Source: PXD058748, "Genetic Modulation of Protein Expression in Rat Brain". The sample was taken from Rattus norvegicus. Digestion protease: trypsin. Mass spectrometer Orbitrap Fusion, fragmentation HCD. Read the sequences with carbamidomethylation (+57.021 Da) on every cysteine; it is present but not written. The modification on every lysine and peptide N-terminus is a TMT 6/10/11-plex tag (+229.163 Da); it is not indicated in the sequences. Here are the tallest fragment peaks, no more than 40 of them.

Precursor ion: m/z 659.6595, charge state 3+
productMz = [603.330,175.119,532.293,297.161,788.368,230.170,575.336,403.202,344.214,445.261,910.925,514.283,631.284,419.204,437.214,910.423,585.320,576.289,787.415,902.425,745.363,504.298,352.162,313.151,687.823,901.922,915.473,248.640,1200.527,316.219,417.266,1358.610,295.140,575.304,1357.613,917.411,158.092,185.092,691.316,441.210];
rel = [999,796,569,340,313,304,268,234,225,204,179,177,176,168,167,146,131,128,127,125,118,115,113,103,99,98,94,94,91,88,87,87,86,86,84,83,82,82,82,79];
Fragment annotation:
158.092,y1-NH3
175.119,y1
185.092,internal PS
230.170,cleaved tag
295.140,internal PSQ-H2O
297.161,y4++
313.151,internal PSQ
316.219,a1
344.214,b1
403.202,y6++
417.266,a2
419.204,y3-H2O
437.214,y3
441.210,internal PSQQ
445.261,b2
504.298,a3
514.283,b3-H2O
532.293,b3
575.304,y4-H2O
575.336,a4
576.289,y4-NH3
585.320,b4-H2O
603.330,b4
631.284,internal PDRFD
687.823,y11++
691.316,y5-NH3
787.415,b6
788.368,y6-NH3
901.922,b14++
902.425,b14++ isotope
915.473,b7
917.411,y7-NH3
1357.613,y11-NH3
1358.610,y11-NH3 isotope
Assignment: NTSAPSQQEPDRFDR
Confidence: 99%
Elemental formula: C79[13C]4H130N25[15N]O30
Theoretical neutral mass: 1975.9551 Da
Precursor mass error: +0.8 ppm
Bonds covered: 10 of 14
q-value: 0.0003
Protein match: Transient receptor potential cation channel subfamily V member 2 (Trpv2, Q9WUD2)
Position in protein: 63-77
Taxon: Rattus norvegicus
Observed mass: 1975.957 Da
Residues the ladder does not order: P5-S6, Q8-E9, P10-D11, F13-D14